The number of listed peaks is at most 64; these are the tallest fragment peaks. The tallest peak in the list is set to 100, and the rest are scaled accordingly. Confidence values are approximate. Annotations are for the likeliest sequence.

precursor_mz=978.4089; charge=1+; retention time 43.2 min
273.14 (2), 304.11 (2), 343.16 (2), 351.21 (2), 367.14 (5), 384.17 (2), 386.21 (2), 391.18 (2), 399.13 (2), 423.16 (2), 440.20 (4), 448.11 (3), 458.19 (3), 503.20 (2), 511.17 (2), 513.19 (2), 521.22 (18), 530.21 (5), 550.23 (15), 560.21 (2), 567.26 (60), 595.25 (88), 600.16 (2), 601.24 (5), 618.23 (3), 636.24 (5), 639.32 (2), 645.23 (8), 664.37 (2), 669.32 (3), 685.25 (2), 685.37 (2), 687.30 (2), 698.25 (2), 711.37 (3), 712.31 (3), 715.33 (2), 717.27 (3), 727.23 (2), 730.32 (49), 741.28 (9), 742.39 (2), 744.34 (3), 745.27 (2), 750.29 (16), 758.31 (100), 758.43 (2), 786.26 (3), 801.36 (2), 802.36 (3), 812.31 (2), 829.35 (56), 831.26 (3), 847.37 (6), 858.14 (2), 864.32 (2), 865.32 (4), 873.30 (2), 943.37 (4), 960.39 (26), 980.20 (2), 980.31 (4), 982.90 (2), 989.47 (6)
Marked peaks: 758.31 (b6), 595.25 (b5), 567.26 (a5), 829.35 (b7), 730.32 (a6), 960.39 (precursor-H2O), 521.22 (y4), 750.29 (y6), 741.28 (b6-NH3), 530.21 (NDHY internal), 367.14 (NDH internal), 865.32 (y7), 618.23 (y5-H2O), 458.19 (b4), 503.20 (y4-H2O), 384.17 (y3), 801.36 (a7), 343.16 (b3), 812.31 (b7-NH3)
Peptide matches:
  LDNDHYAM	high, 99%
Formula: C41H59N11O15S | Monoisotopic mass: 977.3913 Da | Mass error: +10.6 ppm | Explained intensity: 77% | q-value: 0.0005 | Organism: Homo sapiens | Neutral mass: 977.402 Da | Residues the ladder does not order: none

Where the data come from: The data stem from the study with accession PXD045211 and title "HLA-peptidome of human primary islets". The sample was sourced from Homo sapiens. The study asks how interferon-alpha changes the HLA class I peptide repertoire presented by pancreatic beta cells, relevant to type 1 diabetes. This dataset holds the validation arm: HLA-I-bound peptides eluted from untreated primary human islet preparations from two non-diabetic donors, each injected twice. Conditions of this sample: material: pancreatic islets; clinical group: non-diabetic donor; treatment: none (untreated); extract: HLA class I-bound peptides (W6/32 immunoprecipitation). Digestion: none; peptides measured without protease treatment. The data come from timsTOF SCP.